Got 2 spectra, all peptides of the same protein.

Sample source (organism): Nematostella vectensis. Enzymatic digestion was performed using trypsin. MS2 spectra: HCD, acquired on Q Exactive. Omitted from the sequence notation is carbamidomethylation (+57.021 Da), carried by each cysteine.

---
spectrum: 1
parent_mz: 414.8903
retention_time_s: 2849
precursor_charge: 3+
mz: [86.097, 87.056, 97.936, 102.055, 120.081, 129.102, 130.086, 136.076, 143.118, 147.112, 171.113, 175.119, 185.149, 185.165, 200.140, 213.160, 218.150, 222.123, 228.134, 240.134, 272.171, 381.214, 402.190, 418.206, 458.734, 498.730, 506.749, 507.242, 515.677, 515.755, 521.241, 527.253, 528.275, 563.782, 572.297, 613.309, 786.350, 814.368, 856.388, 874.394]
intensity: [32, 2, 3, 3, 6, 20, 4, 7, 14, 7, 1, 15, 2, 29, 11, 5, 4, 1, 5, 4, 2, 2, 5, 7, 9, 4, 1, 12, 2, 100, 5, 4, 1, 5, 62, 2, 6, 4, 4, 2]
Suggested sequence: VLNINRDNER, 99%
Explained peaks: {"L/I immonium": 86.097, "N immonium": 87.056, "E immonium": 102.055, "y1+": 175.119, "a2+": 185.165, "internal-LN-CO": 200.140, "b2+": 213.160, "internal-LN": 228.134, "y6++": 402.190, "y3+": 418.206, "y7++": 458.734, "y8-H2O++": 506.749, "y8-NH3++": 507.242, "y8++": 515.755, "y9-NH3++": 563.782, "y9++": 572.297, "y6-NH3+": 786.350}

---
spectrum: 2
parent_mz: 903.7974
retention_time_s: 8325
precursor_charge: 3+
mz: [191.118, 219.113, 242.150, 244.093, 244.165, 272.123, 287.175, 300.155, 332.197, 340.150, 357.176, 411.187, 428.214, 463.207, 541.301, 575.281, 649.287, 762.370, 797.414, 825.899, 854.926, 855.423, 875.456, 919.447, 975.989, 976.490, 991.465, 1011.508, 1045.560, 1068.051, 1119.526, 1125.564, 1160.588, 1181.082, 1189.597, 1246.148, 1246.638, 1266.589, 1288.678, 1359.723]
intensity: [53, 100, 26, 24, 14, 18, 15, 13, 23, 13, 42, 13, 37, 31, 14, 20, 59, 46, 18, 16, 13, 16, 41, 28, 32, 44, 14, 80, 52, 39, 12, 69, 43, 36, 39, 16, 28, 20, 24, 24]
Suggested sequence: FAIQDIAIEDSFAKDGLLLWCQR, 99%
Explained peaks: {"a2+": 191.118, "b2+": 219.113, "internal-IQ": 242.150, "internal-QD": 244.093, "internal-DIA": 300.155, "b3+": 332.197, "internal-IQD": 357.176, "internal-AIQD": 428.214, "y3+": 463.207, "b5+": 575.281, "y4+": 649.287, "y5+": 762.370, "y13++": 797.414, "y14++": 854.926, "y14++ isotope": 855.423, "y6+": 875.456, "y15++": 919.447, "y16++": 975.989, "y16++ isotope": 976.490, "y17++": 1011.508, "y8+": 1045.560, "y18++": 1068.051, "y19++": 1125.564, "y9+": 1160.588, "y20-NH3++": 1181.082, "y20++": 1189.597, "y10+": 1288.678, "y11+": 1359.723}

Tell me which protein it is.
Alpha actinin (NEMVEDRAFT_v1g206855, A7S4X0).

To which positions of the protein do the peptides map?
FAIQDIAIEDSFAKDGLLLWCQR (130-152), VLNINRDNER (261-270).

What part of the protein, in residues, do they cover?
The sequence coverage is 33 of 896 residues, equal to 4%.